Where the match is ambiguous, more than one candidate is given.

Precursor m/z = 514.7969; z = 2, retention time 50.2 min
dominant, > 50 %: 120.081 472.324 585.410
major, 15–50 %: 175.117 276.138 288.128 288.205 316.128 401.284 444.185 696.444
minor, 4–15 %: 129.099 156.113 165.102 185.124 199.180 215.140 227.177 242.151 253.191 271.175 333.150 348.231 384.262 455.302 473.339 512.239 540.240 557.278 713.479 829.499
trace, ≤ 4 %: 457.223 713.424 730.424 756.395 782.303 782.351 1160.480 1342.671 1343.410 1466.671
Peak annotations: y1 175.117; int(LL-28) 199.180; int(LL) 227.177; int(QL) 242.151; y2-17 271.175; y2 288.205; b2 316.128; y3-17 384.262; y3 401.284; b3 444.185; y4-17 455.302; y4 472.324; b4-17 540.240; b4 557.278; y5 585.410; y6-17 696.444; y6 713.479
Peptide call: EWQLALLR
Chance of being right: 70%
Alternative assignments: EQWLALLR 5%; something else 25%

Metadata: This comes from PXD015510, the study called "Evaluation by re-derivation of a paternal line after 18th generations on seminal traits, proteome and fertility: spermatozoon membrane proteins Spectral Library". Sample origin: Oryctolagus cuniculus cuniculus. The study asks whether 18 generations of selection for daily growth in a paternal rabbit line changed seminal traits, seminal plasma and sperm proteome, and fertility, comparing two groups re-derived from vitrified embryos. This dataset is the spectral library for spermatozoon membrane proteins, built from a pool of all membrane samples. Digestion enzyme: trypsin. For these measurements the instrument was TripleTOF 5600.